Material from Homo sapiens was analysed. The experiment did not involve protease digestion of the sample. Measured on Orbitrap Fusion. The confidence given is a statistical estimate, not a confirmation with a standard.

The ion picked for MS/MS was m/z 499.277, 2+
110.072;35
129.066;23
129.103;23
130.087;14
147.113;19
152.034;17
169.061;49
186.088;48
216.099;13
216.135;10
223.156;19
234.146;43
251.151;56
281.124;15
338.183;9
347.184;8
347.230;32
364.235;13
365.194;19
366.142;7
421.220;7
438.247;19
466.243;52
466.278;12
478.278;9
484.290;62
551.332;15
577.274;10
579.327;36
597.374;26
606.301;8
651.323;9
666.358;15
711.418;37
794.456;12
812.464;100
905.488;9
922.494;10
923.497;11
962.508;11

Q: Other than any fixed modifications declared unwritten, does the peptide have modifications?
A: Modifications to report: none.

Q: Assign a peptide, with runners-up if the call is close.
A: GQTNIHLSK
Reliability: 99%

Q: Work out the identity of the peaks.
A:
immonium H	110.072
y1-H2O	129.103
y1-NH3	130.087
y1	147.113
b2-NH3	169.061
b2	186.088
int. TN	216.099
y2-H2O	216.135
int. IH-CO	223.156
y2	234.146
int. IH	251.151
int. HLS	338.183
y3	347.230
int. IHL	364.235
int. NIH	365.194
int. TNIH	466.243
y4-H2O	466.278
int. NIHL	478.278
y4	484.290
y5	597.374
b6	651.323
y6	711.418
y7-H2O	794.456
y7	812.464
y8-NH3	923.497

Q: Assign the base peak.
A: You are looking at y7 at m/z 812.464, which corresponds to the last 7 residues (TNIHLSK), charge 1+.

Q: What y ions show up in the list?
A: y1, y2, y3, y4, y5, y6 and y7.